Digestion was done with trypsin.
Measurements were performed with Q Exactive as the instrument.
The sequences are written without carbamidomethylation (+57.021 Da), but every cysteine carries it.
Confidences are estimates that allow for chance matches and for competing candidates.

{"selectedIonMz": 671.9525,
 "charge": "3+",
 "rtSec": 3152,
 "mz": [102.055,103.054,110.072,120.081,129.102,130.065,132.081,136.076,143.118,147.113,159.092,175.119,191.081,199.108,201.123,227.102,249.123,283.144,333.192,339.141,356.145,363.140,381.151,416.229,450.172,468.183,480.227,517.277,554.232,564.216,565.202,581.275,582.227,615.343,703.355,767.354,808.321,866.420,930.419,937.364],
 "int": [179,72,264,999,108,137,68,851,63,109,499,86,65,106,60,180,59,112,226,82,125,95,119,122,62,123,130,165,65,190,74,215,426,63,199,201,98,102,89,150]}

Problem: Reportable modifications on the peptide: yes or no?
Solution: Yes, it has oxidation on M13.

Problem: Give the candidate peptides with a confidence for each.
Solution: NEHSNPEEFYWTM(ox)WK (99%)

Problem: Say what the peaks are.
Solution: imm E = 102.06 | imm H = 110.07 | imm F = 120.08 | y1-H2O = 129.10 | imm Y = 136.08 | y1 = 147.11 | imm W = 159.09 | b3 2+ = 191.08 | int(PE-CO) = 199.11 | int(PE) = 227.10 | y2 = 333.19 | int(HSN) = 339.14 | int(PEE) = 356.15 | b3-H2O = 363.14 | b3 = 381.15 | y3-CH4SO = 416.23 | b4-H2O = 450.17 | b4 = 468.18 | y3 = 480.23 | y4-CH4SO = 517.28 | a5 = 554.23 | b5-H2O = 564.22 | b5-NH3 = 565.20 | y4 = 581.28 | b5 = 582.23 | y5-CH4SO = 703.36 | y5 = 767.35 | b7 = 808.32 | y6-CH4SO = 866.42 | y6 = 930.42 | b8 = 937.36

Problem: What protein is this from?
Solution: Ribulose bisphosphate carboxylase small subunit (cbbS, Q31NB2), residues 45 to 59.

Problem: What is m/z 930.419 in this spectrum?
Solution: You are looking at y6 at m/z 930.419, which corresponds to the last 6 residues (YWTMWK), charge 1+.

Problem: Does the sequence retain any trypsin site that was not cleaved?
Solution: There are none.